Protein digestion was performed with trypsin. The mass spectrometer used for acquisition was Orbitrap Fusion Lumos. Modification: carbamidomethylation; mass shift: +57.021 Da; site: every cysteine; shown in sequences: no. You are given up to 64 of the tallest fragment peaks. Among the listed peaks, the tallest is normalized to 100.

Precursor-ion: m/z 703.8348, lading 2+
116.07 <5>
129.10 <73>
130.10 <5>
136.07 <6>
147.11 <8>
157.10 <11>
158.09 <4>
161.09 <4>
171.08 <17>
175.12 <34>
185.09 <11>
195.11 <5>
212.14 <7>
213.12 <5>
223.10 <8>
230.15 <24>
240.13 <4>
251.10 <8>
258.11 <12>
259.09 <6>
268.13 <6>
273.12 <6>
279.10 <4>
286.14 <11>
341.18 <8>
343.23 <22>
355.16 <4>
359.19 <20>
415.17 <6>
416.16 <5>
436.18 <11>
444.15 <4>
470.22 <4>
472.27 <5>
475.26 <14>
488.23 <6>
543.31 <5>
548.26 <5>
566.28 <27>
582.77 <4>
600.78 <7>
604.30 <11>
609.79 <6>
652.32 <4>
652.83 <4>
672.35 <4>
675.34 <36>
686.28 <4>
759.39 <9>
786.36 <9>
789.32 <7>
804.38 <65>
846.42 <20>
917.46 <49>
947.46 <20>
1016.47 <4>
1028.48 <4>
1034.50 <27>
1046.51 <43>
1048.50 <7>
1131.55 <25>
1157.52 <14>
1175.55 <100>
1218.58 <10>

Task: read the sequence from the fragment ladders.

The precursor appears at m/z 703.8348 with charge 2+; its neutral mass is 1405.655 Da.

Series: y; read from: C-terminus; start: water plus a proton (19.018):
y1 147.11: +128.09 = K
y3 343.23: +196.12 = perhaps P + V (order unknown)
y4 472.27: +129.04 = E
y5 543.31: +71.04 = A
y6 672.35: +129.04 = E
y7 759.39: +87.04 = S
y8 846.42: +87.03 = S
y9 947.46: +101.04 = T
y10 1034.50: +87.04 = S
y11 1131.55: +97.05 = P
y12 1218.58: +87.03 = S
The whole peptide (MH+) lies 188.08 above the last y ion, matching perhaps S + T (order unknown)

Result: <gap 188.08>SPSTSSEAE<gap 196.12>K, incomplete where a mass is shown.

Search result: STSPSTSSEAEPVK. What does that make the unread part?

Gap 188.08 -> ST (188.080)
Gap 196.12 -> PV (196.121)
Its calculated mass is 1405.657 Da, and the precursor gives 1405.655.

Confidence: near certain
Peak identities: y1-H2O = 129.10, y1 = 147.11, a2 = 161.09, b2-H2O = 171.08, b3-H2O = 258.11, int(TSP-H2O) = 268.13, int(TSP) = 286.14, y3 = 343.23, b4-H2O = 355.16, y4 = 472.27, y5 = 543.31, y11++ = 566.28, y12-H2O++ = 600.78, y12++ = 609.79, y6 = 672.35, y7 = 759.39, y8 = 846.42, y9 = 947.46, y10-H2O = 1016.47, y10 = 1034.50, y11 = 1131.55, y12 = 1218.58
Looks chimeric with: TKEEIEAEATQR [z=2] - y1 = 175.12, b2 = 230.15, b3 = 359.19, y4 = 475.26, y6 = 675.34, y7 = 804.38, y8 = 917.46, y9 = 1046.51, y10 = 1175.55